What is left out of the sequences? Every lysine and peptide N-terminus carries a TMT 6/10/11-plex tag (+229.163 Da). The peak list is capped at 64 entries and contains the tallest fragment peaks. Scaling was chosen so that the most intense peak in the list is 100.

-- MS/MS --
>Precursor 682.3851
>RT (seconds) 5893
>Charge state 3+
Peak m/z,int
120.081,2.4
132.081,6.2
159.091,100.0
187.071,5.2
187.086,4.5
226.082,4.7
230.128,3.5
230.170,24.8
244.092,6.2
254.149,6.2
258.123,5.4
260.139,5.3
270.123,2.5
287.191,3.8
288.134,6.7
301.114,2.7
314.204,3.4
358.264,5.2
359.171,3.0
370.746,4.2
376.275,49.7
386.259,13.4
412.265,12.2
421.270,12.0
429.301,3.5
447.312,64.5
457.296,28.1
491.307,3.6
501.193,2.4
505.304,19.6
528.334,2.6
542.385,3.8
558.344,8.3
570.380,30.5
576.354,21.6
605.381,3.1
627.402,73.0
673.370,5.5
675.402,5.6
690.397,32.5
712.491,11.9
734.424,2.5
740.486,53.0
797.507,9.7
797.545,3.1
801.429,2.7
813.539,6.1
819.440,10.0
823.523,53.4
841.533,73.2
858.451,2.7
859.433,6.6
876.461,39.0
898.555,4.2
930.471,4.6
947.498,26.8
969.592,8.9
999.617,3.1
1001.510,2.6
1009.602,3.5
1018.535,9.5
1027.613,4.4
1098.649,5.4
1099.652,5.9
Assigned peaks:
ion	m/z
immonium W	159.09
int(GE)	187.07
int(EN-H2O)	226.08
int(WA-CO)	230.13
cleaved tag	230.17
int(EN)	244.09
int(WA)	258.12
int(TW-CO)	260.14
int(TW-H2O)	270.12
b1+	287.19
int(TW)	288.13
int(GEN)	301.11
a2+	358.26
int(TWA)	359.17
y1+	376.28
b2+	386.26
a3+	429.30
y2+	447.31
b3+	457.30
a4+	542.39
y3-H2O+	558.34
b4+	570.38
y3+	576.35
b5+	627.40
y4-NH3+	673.37
y4+	690.40
a6+	712.49
b6+	740.49
y5-H2O+	801.43
a7+	813.54
y5+	819.44
b7-H2O+	823.52
b7+	841.53
y6-H2O+	858.45
y6-NH3+	859.43
y6+	876.46
y7-NH3+	930.47
y7+	947.50
a8+	999.62
y8-NH3+	1001.51
b8-H2O+	1009.60
y8+	1018.54
b8+	1027.61
b9+	1098.65
b9+ 13C	1099.65
Interpretation: GVALGLTWAAGENEAK
ID confidence: 99%
Could also be: n/a
PTMs: only the fixed ones
Elemental formula: C86[13C]8H151N21[15N]2O27
Calculated mass: 2044.1359 Da
Intensity explained: 88%
Cleavages seen: 15 of 15
Stretches of unproven order: none

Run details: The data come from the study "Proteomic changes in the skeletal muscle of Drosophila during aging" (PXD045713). This sample is of Drosophila melanogaster origin. Digestion of the proteins employed trypsin. Note that the data were acquired on Orbitrap Fusion with HCD fragmentation.